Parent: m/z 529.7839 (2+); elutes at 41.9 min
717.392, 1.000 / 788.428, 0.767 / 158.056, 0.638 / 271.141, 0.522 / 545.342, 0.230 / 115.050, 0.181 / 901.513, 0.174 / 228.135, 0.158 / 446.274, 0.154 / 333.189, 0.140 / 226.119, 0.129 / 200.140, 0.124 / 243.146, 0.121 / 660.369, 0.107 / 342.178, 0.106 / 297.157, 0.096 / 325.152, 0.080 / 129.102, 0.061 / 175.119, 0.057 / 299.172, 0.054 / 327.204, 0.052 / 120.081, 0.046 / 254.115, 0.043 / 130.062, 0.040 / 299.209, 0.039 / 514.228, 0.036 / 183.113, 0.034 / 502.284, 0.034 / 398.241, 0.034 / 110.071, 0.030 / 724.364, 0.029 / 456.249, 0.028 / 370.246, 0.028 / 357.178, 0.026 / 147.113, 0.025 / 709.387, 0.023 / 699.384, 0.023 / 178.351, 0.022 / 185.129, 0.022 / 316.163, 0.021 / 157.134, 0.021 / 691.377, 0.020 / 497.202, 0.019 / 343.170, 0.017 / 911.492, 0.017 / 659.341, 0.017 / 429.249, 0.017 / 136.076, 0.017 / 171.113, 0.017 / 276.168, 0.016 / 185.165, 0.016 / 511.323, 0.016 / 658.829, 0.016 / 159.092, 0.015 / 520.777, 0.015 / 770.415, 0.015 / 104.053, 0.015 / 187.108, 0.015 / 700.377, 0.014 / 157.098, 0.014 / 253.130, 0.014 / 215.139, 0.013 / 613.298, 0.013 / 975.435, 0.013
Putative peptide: (carb)-NLAGDVIGTR
Match probability: 80%
Competing matches: none in contention
Measured neutral mass: 1057.553 Da
Peak identities:
mz,ion
130.062,a(1)
157.134,internal-LA-CO
158.056,b(1)
171.113,internal-IG
175.119,y(1)
185.129,internal-LA
243.146,a(2)
253.130,b(2)-H2O
254.115,b(2)-NH3
271.141,b(2)
276.168,y(2)
316.163,y(3)-NH3
325.152,b(3)-NH3
333.189,y(3)
342.178,b(3)
357.178,internal-LAGD
429.249,y(4)-NH3
446.274,y(4)
497.202,b(5)-NH3
514.228,b(5)
520.777,prec-H2O++
545.342,y(5)
613.298,b(6)
660.369,y(6)
699.384,y(7)-H2O
717.392,y(7)
770.415,y(8)-H2O
788.428,y(8)
901.513,y(9)

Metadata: The material is from Arabidopsis thaliana. Label-free proteomics of Arabidopsis seedlings overexpressing AtYchF1 or AtRPS7 in their respective knockdown mutant backgrounds. Lines expressing interaction-deficient mutant forms are included to assess the functional significance of the YchF1–RPS7 interaction, with Columbia wild type as a control. Sample details: material: whole seedlings; time: 11 days old. Digestion was done with trypsin. For these measurements the instrument was Orbitrap Fusion Lumos and fragmentation was done by HCD.